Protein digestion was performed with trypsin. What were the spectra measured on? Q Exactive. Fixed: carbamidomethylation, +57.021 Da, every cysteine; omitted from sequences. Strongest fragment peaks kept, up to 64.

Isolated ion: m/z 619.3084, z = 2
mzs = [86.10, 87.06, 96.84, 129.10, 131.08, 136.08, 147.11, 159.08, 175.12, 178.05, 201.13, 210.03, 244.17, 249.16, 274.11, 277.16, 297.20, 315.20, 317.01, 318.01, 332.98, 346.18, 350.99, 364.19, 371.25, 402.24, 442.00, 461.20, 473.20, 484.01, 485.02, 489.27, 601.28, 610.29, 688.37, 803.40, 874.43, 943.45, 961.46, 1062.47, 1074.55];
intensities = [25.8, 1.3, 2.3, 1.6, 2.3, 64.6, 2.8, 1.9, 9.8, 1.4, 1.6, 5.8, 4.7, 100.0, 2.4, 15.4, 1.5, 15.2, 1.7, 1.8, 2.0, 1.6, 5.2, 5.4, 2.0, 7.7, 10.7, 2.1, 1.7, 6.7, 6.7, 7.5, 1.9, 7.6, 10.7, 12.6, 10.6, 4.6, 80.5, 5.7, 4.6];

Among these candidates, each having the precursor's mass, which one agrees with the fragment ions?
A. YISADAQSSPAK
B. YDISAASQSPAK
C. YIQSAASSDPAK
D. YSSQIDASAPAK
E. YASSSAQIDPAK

Candidate A: YISADAQSSPAK. Matching b and y ions: 11 for A, 5 for B, 5 for C, 3 for D and 3 for E.

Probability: 0.99
Fragment annotation: 249.16: a2 | 961.46: y10 | 136.08: imm(Y) | 86.10: imm(L/I) | 277.16: b2 | 315.20: y3 | 803.40: y8 | 688.37: y7 | 874.43: y9 | 402.24: y4 | 489.27: y5 | 364.19: b3 | 943.45: y10-H2O | 1074.55: y11 | 147.11: y1 | 274.11: internal SAD | 131.08: internal SA-CO | 159.08: internal SA | 346.18: b3-H2O | 129.10: y1-H2O | 201.13: y2-NH3 | 297.20: y3-H2O